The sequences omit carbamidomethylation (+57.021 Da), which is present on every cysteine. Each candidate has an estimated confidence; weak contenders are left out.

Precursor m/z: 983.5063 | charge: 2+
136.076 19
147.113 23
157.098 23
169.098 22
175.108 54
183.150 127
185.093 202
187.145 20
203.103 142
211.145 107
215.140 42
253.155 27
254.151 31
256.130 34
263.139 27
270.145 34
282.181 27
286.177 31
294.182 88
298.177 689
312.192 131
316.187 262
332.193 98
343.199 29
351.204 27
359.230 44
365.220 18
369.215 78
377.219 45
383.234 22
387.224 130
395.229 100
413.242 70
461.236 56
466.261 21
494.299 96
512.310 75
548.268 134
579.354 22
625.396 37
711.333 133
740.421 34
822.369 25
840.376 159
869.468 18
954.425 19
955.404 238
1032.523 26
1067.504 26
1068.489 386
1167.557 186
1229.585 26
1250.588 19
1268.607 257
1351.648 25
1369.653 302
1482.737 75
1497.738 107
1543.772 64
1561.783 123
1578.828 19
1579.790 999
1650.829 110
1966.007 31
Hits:
* TTLAPLTTVIDQ[+0.9840]YSEGQK (99%)
Chemical formula: C86H140N20O32; Theoretical neutral mass: 1964.9943 Da; Precursor error: +1.9 ppm; Share of listed intensity explained: 87%; Source protein: Biotin carboxylase (SMACR_09567, A0A8S8ZG96); Position in protein: 896-913; Protein's organism: Sordaria macrospora; Observed mass: 1964.998 Da
Peak labels:
* 147.113 = y1+
* 332.193 = y3+
* 461.236 = y4+
* 548.268 = y5+
* 711.333 = y6+
* 840.376 = y7+
* 955.404 = y8+
* 1068.489 = y9+
* 1167.557 = y10+
* 1268.607 = y11+
* 1369.653 = y12+
* 1482.737 = y13+
* 1579.790 = y14+
* 1650.829 = y15+
* 203.103 = b2+
* 316.187 = b3+
* 387.224 = b4+
* 822.369 = y7-H2O+
* 1250.588 = y11-H2O+
* 1351.648 = y12-H2O+
* 1561.783 = y14-H2O+
* 185.093 = b2-H2O+
* 298.177 = b3-H2O+
* 369.215 = b4-H2O+
* 579.354 = b6-H2O+
* 175.108 = a2+
* 359.230 = a4+
* 1966.007 = prec+
* 169.098 = internal-AP
* 183.150 = internal-PL-CO
* 187.145 = internal-TL-CO
* 211.145 = internal-PL
* 215.140 = internal-TL
* 282.181 = internal-LAP
* 286.177 = internal-TLA
* 294.182 = internal-PLT-H2O
* 312.192 = internal-PLT
* 413.242 = internal-PLTT
* 512.310 = internal-PLTTV
* 625.396 = internal-PLTTVI
* 136.076 = immonium Y

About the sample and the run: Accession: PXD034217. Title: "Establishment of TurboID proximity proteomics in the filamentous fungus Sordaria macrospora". The sample under study is from Sordaria macrospora. Conditions of this sample: material: mycelium; medium: Sordaria Westergaard's medium with 50 nM biotin and 40 mg/L arginine; time: 4 days growth; treatment: biotin boost 10 µM, 30 min; extract: biotin affinity purification (Strep-Tactin). Digestion of the proteins employed trypsin. Tandem mass spectra were obtained on Q Exactive HF. Peaks come from MaxQuant's processed lists, in which most multiply charged fragments are given as 1+.